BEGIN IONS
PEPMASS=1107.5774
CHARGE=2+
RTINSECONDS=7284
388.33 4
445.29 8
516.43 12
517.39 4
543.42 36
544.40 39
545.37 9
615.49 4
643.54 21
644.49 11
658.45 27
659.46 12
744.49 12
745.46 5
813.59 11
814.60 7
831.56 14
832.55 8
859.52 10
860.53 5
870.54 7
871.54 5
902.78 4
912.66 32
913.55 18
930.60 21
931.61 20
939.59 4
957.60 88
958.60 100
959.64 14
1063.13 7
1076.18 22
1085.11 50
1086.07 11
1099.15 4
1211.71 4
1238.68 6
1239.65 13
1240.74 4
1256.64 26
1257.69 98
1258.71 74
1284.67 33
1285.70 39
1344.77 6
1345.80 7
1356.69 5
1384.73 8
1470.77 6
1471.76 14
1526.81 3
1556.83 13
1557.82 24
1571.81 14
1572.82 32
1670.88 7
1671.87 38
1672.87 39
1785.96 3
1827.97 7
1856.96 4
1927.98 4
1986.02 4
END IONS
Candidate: [TMT6plex]-GTGVVTSVPS[Formyl]DSPDDIAALR, probability 80%
Peaks accounted for: b2 388.33, b3 445.29, a4 516.43, y5 543.42, b4 544.40, b4 isotope 545.37, a5 615.49, b5 643.54, b5 isotope 644.49, y6 658.45, y6 isotope 659.46, b6 744.49, b6 isotope 745.46, b7-18 813.59, b7-18 isotope 814.60, b7 831.56, b7 isotope 832.55, y8 870.54, b8-18 912.66, b8-18 isotope 913.55, b8 930.60, y9-18 939.59, y9 957.60, b11-18 1239.65, b11-18 isotope 1240.74, b11 1257.69, b11 isotope 1258.71, y12 1284.67, b12 1344.77, y14 1470.77, b14 1556.83, y15 1571.81, y16 1670.88, b15 1671.87, b15 isotope 1672.87, a17 1827.97, y19 1927.98

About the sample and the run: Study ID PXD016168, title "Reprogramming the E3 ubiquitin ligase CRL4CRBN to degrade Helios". Material from Homo sapiens was analysed. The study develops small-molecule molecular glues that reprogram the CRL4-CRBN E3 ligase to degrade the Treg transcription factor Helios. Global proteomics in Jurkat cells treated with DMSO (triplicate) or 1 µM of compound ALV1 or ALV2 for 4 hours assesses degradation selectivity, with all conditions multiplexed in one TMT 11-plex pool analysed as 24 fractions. The sample: run type: fraction series; strain: Jurkat; material: cells; health: T-cell acute lymphoblastic leukemia cell line; time: 4 hours; tmt channels: vehicle (DMSO) x3, ALV1 1 µM, ALV2 1 µM; fraction: 15. Proteolysis was carried out with trypsin. The fragmentation method was CID, and the measurements were made on Orbitrap Fusion Lumos. MS2 resolution: low (0.5 m/z tolerance).